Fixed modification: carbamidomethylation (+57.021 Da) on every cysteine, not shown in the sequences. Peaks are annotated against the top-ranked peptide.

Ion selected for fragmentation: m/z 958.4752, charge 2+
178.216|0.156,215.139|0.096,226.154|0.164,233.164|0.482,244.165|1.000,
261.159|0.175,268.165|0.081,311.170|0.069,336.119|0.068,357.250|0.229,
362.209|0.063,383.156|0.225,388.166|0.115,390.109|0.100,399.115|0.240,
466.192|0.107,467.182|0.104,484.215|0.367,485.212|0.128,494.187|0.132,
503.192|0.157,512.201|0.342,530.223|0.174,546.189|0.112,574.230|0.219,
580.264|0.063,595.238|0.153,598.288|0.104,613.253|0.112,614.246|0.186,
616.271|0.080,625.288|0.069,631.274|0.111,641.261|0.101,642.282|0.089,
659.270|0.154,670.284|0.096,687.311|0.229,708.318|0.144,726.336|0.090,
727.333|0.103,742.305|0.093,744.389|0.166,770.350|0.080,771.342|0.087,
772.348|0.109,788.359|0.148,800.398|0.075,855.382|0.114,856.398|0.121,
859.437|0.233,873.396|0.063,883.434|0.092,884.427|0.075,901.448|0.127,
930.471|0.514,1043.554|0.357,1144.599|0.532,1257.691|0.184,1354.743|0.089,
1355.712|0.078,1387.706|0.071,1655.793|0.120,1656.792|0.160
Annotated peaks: 244.165 y2 +PK | 357.250 y3 +L | 859.437 y7 | 930.471 y8 +A | 1043.554 y9 +L | 1144.599 y10 +T | 1257.691 y11 +L | 1655.793 y15 | 261.159 b2 +FL | 530.223 b5 +DGN(-17.03) | 659.270 b6 +E | 772.348 b7 +L | 873.396 b8 +T | 226.154 y2-H2O | 641.261 b6-H2O | 855.382 b8-H2O | 233.164 a2 | 631.274 a6 | 215.139 int. LT | 383.156 int. LDGN(-17.03) | 388.166 int. CNL | 390.109 int. DCN | 399.115 int. DGN(-17.03)E | 503.192 int. DCNL | 1656.792 y15+i
ID: FLDGN(-17.03)ELTLADCNLLPK (70%)
Precursor neutral mass: 1914.936 Da

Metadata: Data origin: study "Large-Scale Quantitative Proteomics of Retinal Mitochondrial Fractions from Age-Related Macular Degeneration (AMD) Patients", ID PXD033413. Sample species: Homo sapiens. Sample conditions: material: retinal pigment epithelium, organelle-enriched fraction; clinical group: no AMD (Minnesota Grading System stage 1). The digest was prepared with trypsin. The experiment used Orbitrap Fusion Lumos as its mass spectrometer.